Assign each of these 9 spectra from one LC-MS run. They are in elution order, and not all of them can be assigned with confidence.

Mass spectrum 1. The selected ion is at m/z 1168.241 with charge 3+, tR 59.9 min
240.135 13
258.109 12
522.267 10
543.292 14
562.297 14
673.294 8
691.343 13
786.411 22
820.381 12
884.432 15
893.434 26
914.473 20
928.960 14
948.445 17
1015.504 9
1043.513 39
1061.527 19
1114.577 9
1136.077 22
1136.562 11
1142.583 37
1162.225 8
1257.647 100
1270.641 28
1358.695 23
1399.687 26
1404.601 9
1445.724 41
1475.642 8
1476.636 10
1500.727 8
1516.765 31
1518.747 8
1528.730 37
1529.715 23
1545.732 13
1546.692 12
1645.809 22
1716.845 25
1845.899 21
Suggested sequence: RGTVEGSVQEVQEEKEAEASTPVLQEESSVNR via the M+1 peak, 99%
Formula: C143H237N43O59
Share of listed intensity explained: 81%
Protein: KIAA1045 RING finger domain-containing protein (PHF24, A0ABI7XJB5)
Protein positions: 45-76
Measured neutral mass: 3501.701 Da (M+1 peak)
Assigned peaks:
258.109: internal-QE
522.267: b10++
543.292: b5
562.297: y5
691.343: y6
786.411: b8
820.381: y7
884.432: b16-H2O++
893.434: b16++
914.473: b9
928.960: b17++
948.445: y8
1043.513: b10
1061.527: y9
1142.583: b11
1162.225: parent-NH3+++
1257.647: y11
1270.641: b12
1358.695: y12
1399.687: b13
1445.724: y13
1500.727: a14
1516.765: y14
1528.730: b14
1645.809: y15
1716.845: y16
1845.899: y17

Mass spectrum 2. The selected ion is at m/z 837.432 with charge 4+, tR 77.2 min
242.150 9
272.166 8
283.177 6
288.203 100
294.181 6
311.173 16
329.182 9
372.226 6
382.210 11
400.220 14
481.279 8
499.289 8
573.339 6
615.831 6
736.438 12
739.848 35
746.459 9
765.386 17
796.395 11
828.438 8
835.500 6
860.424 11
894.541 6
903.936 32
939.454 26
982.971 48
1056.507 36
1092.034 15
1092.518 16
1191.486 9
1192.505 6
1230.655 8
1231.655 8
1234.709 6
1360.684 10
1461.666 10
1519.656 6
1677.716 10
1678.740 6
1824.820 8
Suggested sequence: GASLAVKPLGPTAAFSASQIPSEREDAQYDLR via the M+1 peak, 90%
Formula: C146H233N41O49
Share of listed intensity explained: 72%
Protein: PIPK domain-containing protein (PIP5K1C, A0ABI8AS82)
Protein positions: 460-491
Measured neutral mass: 3345.699 Da (M+1 peak)
Assigned peaks:
242.150: internal-QI
288.203: y2
311.173: b4-H2O
329.182: b4
372.226: a5
382.210: b5-H2O
400.220: b5
481.279: b6-H2O
499.289: b6
573.339: b13-H2O++
739.848: y12++
765.386: y6
796.395: y13++
860.424: y14++
894.541: b10
903.936: y15++
939.454: y16++
982.971: y17++
1056.507: y18++
1234.709: b14
1461.666: y12-NH3

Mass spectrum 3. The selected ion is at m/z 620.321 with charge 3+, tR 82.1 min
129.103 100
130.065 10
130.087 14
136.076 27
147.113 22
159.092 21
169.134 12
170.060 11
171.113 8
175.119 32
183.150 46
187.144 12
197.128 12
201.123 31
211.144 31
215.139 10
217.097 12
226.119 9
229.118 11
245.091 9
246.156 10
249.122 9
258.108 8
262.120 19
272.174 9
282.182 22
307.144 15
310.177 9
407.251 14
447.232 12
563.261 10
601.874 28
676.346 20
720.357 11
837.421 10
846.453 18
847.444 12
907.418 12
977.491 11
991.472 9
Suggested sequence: LPPLAVDFVEDKEVC(cam)K, 80%
Measured neutral mass: 1857.941 Da
Assigned peaks:
129.103: y1-H2O
130.087: y1-NH3
147.113: y1
183.150: a2
211.144: b2
307.144: y2
907.418: y7

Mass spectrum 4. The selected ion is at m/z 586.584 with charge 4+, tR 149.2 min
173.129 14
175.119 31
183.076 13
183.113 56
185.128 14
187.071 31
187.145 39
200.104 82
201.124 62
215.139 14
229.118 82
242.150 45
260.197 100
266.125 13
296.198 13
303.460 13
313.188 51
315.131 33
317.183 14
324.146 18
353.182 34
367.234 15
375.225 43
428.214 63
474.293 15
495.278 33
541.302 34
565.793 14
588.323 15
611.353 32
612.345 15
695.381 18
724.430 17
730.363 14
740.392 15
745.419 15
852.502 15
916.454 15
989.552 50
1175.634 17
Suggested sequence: LDAQLQALVTLWHQLHVDLK via the M+2 peak, 99%
Formula: C108H173N29O29
Share of listed intensity explained: 79%
Protein: Plectin (PYGM, A0ABI7VTX6)
Protein positions: 1258-1277
Measured neutral mass: 2342.307 Da (M+2 peak)
Assigned peaks:
185.128: internal-AL
187.071: internal-DA
187.145: internal-TL-CO
200.104: internal-AQ
201.124: a2
215.139: internal-TL
229.118: b2
242.150: y6+++
260.197: y2
266.125: internal-HQ
313.188: internal-AQL
315.131: internal-DAQ
324.146: internal-WH
375.225: y3
428.214: b4
474.293: y4
495.278: y8++
541.302: b5
588.323: y9++
611.353: y5
695.381: y11++
724.430: y6
740.392: b7
745.419: b13++
852.502: y7
989.552: y8
1175.634: y9

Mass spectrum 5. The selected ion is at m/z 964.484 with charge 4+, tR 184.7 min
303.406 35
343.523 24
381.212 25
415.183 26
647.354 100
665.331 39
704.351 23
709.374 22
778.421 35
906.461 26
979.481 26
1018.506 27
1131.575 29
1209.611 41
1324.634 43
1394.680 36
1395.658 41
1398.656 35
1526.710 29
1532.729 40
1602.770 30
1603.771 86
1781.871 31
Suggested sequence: IHGEIDIKVEQAEFSDLNLVAHAN(deam)GGFSVDMEVLR via the M+1 peak, 90%
Formula: C169H265N45O56S
Share of listed intensity explained: 53%
Protein: Synapsin-1 (SYN1, A0ABI7VZJ9)
Protein positions: 135-169
Measured neutral mass: 3853.907 Da (M+1 peak)
Assigned peaks:
647.354: y5
665.331: b6
778.421: b7
906.461: b16++
1209.611: y11
1324.634: y12
1395.658: y13
1532.729: y14
1603.771: y15

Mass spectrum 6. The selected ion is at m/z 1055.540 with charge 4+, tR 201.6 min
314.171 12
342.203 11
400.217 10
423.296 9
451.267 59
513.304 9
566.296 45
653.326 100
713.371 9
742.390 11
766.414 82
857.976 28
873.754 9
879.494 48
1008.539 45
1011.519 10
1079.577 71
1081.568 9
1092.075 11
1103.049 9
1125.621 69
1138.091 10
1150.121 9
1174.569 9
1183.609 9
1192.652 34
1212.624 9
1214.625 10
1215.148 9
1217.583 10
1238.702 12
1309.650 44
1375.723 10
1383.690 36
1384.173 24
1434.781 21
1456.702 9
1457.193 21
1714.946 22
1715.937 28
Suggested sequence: ALSQLAEVEEKIEQLHQEQANNDFFLLAELLSDYIR via the M+2 peak, 35%; alternatively ALSQLAEVEEKIEQLHQEQANN(deam)DFFLLAELLSDYIR via the M+1 peak, 20%; alternatively ALSQLAEVEEKIEQLHQEQAN(deam)NDFFLLAELLSDYIR via the M+1 peak, 20%; alternatively ALSQLAEVEEKIEQ(deam)LHQEQANNDFFLLAELLSDYIR via the M+1 peak, 5%
The extra dalton could be deamidation or an isotope peak.
Measured neutral mass: 4218.131 Da (M+2 peak)
Assigned peaks, taking the likeliest candidate:
314.171: internal-LAE
400.217: b4
451.267: y3
513.304: b5
566.296: y4
653.326: y5
713.371: b7
766.414: y6
879.494: y7
1008.539: y8
1079.577: y9
1138.091: b20++
1192.652: y10
1309.650: b23++
1434.781: y12-H2O
1456.702: b25++
1457.193: b25++ isotope

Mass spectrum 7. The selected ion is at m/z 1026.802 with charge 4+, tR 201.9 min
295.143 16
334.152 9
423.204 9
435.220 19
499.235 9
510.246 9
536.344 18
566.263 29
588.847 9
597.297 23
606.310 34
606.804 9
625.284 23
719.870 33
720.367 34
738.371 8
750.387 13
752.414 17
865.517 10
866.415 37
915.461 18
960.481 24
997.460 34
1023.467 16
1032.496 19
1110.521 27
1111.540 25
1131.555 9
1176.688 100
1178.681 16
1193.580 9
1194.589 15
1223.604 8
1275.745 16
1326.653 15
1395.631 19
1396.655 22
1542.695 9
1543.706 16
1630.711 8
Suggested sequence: ALPPSVEDLQMLTNILFAMKEDNEKVPTLLTDYILK via the M+1 peak, 40%; alternatively ALPPSVEDLQMLTN(deam)ILFAMKEDNEKVPTLLTDYILK, 10%; alternatively ALPPSVEDLQMLTNILFAMKEDN(deam)EKVPTLLTDYILK, 5%
The extra dalton could be deamidation or an isotope peak.
Measured neutral mass: 4103.179 Da (M+1 peak)
Assigned peaks, taking the likeliest candidate:
536.344: y4
588.847: y10++
625.284: internal-PPSVED
752.414: y6
865.517: y7
1176.688: y10
1275.745: y11

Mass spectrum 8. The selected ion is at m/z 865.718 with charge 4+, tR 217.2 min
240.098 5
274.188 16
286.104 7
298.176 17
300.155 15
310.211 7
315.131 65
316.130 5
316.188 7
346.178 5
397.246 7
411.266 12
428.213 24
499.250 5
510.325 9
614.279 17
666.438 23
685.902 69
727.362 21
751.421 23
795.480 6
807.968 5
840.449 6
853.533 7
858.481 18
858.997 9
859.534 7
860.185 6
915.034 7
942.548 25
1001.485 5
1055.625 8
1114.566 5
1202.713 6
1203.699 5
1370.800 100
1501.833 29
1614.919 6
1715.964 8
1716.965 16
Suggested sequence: DAQIADILSTSESVVTITIMPAFIFEHIIKR via the M+1 peak, 99%
Formula: C157H256N38O47S
Share of listed intensity explained: 83%
Protein: PDZ domain-containing protein (SDCBP, A0ABI7WBG1)
Protein positions: 255-285
Measured neutral mass: 3458.843 Da (M+1 peak)
Assigned peaks:
298.176: internal-TIT-H2O
300.155: internal-IAD
315.131: b3
316.188: internal-TIT
346.178: internal-TIM
428.213: b4
499.250: b5
614.279: b6
666.438: y5
685.902: y11++
727.362: b7
751.421: y12++
795.480: y6
807.968: y13++
840.449: b8
858.481: y14++
915.034: y15++
942.548: y7
1055.625: y8
1202.713: y9
1370.800: y11
1501.833: y12
1614.919: y13
1715.964: y14
1716.965: y14 isotope

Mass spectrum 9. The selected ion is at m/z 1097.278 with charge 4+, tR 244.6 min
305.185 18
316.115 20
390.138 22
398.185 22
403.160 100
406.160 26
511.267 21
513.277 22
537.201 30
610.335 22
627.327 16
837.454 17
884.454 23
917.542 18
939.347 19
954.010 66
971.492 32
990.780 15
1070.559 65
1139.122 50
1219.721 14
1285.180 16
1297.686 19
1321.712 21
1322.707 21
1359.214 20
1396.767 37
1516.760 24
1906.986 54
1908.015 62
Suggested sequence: SWEMFEEMIATAEDFYQSLGIPYHIVNIVSGSLNHAASK via the M+1 peak, 70%; alternatively SWEMFEEMIATAEDFYQ(deam)SLGIPYHIVNIVSGSLNHAASK, 20%
The extra dalton could be deamidation or an isotope peak.
Protein: serine--tRNA ligase (SARS1, A0ABI7ZLF4)
Protein positions: 336-374
Measured neutral mass: 4385.083 Da (M+1 peak)
Assigned peaks, taking the likeliest candidate:
305.185: y3
316.115: internal-AED
398.185: internal-PYH
403.160: b3
406.160: internal-FEE
511.267: internal-IPYH
513.277: y5
537.201: internal-EMFE
610.335: internal-PYHIV
627.327: y6
884.454: y9
939.347: b7
954.010: y18++
971.492: y10
1070.559: y11
1139.122: y22++
1297.686: y13
1396.767: y14
1906.986: y18

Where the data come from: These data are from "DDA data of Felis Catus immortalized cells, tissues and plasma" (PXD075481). Taxonomy: Felis catus. The sample: material: brain tissue; health: healthy. The digestion used trypsin. MS instrument: Q Exactive HF | fragmentation: HCD.